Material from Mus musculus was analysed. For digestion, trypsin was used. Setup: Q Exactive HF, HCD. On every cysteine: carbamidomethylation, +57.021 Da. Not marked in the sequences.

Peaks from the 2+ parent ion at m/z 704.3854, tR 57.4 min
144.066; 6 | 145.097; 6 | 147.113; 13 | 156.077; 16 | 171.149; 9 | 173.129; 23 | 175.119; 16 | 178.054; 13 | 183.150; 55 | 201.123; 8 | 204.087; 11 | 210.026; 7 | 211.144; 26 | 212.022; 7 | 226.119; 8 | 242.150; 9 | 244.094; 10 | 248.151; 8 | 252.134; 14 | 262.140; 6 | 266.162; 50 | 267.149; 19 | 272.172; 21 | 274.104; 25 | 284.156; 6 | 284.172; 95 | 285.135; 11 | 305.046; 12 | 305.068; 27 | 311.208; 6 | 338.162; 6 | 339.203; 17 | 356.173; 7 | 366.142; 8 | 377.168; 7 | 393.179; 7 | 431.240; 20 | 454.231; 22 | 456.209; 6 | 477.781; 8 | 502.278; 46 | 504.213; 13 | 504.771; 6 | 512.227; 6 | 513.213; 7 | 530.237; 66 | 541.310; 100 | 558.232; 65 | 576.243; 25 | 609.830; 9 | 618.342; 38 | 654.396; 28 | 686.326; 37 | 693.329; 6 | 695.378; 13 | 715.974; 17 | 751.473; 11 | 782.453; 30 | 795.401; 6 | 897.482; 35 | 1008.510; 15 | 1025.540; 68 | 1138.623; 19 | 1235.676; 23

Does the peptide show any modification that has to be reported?
No.

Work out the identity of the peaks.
[(175.119, "y1 +R"), (272.172, "y2 +P"), (541.310, "y5 +PAT"), (654.396, "y6 +L"), (782.453, "y7 +Q"), (897.482, "y8 +D"), (1025.540, "y9 +Q"), (1138.623, "y10 +I"), (1235.676, "y11 +P"), (618.342, "y11^2"), (1008.510, "y9-NH3"), (609.830, "y11-NH3^2"), (252.134, "b3-H2O"), (145.097, "a2"), (242.150, "a3"), (695.378, "prec-H2O^2"), (339.203, "int(PIQ)"), (454.231, "int(PIQD)")]

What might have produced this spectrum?
- ATPIQDQLPATPR (prob. 99%)

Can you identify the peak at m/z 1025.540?
m/z 1025.540 is y9: the last 9 residues (QDQLPATPR), charge 1+.

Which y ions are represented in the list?
y1, y2, y5, y6, y7, y8, y9, y10 and y11.